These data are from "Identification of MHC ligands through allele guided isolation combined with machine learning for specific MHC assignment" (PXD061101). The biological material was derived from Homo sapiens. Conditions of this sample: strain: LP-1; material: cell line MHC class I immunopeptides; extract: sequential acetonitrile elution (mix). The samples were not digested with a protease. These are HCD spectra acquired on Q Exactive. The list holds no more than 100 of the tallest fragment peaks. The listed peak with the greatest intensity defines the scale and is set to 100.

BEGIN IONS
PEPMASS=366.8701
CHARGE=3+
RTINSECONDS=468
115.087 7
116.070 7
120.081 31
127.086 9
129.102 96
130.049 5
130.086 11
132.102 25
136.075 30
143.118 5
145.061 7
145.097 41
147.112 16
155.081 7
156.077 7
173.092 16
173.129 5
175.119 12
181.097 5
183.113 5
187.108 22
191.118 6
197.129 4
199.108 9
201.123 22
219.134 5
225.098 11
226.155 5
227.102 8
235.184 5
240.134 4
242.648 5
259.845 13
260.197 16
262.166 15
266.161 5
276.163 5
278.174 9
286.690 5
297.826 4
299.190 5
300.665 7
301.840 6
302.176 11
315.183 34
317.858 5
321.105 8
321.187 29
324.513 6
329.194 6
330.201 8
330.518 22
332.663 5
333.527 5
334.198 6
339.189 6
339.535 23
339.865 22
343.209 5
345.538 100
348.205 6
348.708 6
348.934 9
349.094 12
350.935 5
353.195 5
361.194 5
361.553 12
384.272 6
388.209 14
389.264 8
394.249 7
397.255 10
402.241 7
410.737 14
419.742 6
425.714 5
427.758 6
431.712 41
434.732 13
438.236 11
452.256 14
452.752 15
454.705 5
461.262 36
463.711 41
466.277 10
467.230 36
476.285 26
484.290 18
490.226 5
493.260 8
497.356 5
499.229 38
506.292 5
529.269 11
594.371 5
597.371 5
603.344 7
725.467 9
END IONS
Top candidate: M[Oxidation]PEKLSHKL
Probability: 90%
Calculated mass: 1097.5903 Da
Precursor error: -1.7 ppm
Backbone bonds with an ion: 8 of 8
Protein match: Small ribosomal subunit protein uS7m (MRPS7, Q9Y2R9)
Taxon: Homo sapiens
Neutral mass: 1097.588 Da
Residues whose order the peaks leave open: none
Fragment assignments: y1 = 132.102, b2-CH4SO = 181.097, y4(2+) = 242.648, y2 = 260.197, y5(2+) = 299.190, y8(3+) = 317.858, precursor-CH4SO(3+) = 345.538, precursor-NH3(3+) = 361.194, y3 = 397.255, y7(2+) = 427.758, b4-CH4SO = 438.236, y4-H2O = 466.277, y8(2+) = 476.285, y4 = 484.290, y5 = 597.371, y6 = 725.467